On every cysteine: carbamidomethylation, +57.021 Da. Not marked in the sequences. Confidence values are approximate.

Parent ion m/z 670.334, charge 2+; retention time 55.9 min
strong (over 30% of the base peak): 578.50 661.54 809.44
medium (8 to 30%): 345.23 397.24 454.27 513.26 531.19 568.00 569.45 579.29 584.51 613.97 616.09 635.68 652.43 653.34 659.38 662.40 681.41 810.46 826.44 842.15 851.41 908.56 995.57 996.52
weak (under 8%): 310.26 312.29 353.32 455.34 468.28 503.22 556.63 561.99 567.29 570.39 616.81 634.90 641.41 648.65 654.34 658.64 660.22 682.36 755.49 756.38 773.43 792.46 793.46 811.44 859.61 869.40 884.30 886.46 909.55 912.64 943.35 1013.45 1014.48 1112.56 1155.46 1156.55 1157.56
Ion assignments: 310.26 (y2 +YK); 397.24 (y3 +S); 454.27 (y4 +G); 567.29 (y5 +L); 681.41 (y6 +N); 809.44 (y7 +Q); 908.56 (y8 +V); 995.57 (y9 +S); 578.50 (y10^2+ +C); 613.97 (y11^2+ +A); 345.23 (b3 +IAC); 531.19 (b5 +SV); 659.38 (b6 +Q); 773.43 (b7 +N); 886.46 (b8 +L); 792.46 (y7-NH3); 569.45 (y10-H2O^2+); 513.26 (b5-H2O); 641.41 (b6-H2O); 755.49 (b7-H2O); 869.40 (b8-NH3); 1013.45 (b10-NH3); 503.22 (a5); 661.54 (precursor-H2O^2+); 455.34 (y4 iso1); 660.22 (b6 iso1); 682.36 (y6 iso1); 810.46 (y7 iso1); 909.55 (y8 iso1); 996.52 (y9 iso1); 1014.48 (b10-NH3 iso1)
Ranking: {"IACSVQNLGSYK": "99%"}
Mods: only the fixed ones
Chemical formula: C57H94N16O19S
Calculated monoisotopic mass: 1338.6602 Da
Share of listed intensity explained: 62%
Backbone bonds with an ion: 10 of 11
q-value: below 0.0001
Residues whose order the peaks leave open: Y11-K12

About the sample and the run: The specimen is from Magallana gigas. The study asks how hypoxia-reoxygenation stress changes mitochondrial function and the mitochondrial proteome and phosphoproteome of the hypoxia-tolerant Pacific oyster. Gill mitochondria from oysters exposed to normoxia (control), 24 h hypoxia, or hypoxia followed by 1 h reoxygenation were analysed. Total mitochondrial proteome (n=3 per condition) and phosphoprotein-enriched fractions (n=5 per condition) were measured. Experimental condition: material: gill mitochondria; extract: phosphoprotein-enriched mitochondrial proteins. The proteins had been digested by trypsin. The fragmentation method was CID. The fragment scans are low resolution (about ±0.5 m/z).